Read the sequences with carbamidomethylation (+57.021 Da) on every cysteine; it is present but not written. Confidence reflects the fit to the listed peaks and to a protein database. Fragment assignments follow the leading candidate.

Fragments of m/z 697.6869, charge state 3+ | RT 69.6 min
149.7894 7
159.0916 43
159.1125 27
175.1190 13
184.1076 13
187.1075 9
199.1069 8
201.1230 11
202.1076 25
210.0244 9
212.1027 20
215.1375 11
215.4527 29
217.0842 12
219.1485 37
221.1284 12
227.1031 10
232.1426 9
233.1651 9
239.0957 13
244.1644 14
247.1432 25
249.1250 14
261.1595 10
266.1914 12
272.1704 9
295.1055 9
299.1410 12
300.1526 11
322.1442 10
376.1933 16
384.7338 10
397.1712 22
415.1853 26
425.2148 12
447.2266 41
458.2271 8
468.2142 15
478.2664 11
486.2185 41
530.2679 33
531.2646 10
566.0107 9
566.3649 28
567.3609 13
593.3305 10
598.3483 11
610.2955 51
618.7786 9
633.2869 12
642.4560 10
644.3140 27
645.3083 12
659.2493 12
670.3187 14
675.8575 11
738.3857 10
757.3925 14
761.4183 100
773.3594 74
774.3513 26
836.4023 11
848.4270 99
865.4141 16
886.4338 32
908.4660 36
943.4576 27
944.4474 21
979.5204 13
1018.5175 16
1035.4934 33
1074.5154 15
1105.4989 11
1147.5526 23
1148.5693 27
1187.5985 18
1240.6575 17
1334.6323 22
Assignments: 175.1190 is y1 +R; 232.1426 is y2 +G; 530.2679 is y5 +PSN; 644.3140 is y6 +N; 757.3925 is y7 +I; 886.4338 is y8 +E; 943.4576 is y9 +G; 425.2148 is b8++; 1035.4934 is b9 +W; 1148.5693 is b10 +I; 1334.6323 is b12 +GE; 1187.5985 is b11-H2O; 159.0916 is W immonium
ID: Q[Ammonia-loss]RPGQGLEWIGEINPSNGR [0.35]; QRPGQ[Ammonia-loss]GLEWIGEINPSNGR [0.35]; another sequence or form [0.30]
Too few site-determining ions to place the modification firmly.
Observed mass: 2090.039 Da

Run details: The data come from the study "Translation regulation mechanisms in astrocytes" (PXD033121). Sample source (organism): Mus musculus. Proteins were digested with trypsin. Instrument: Q Exactive HF; fragmentation: HCD.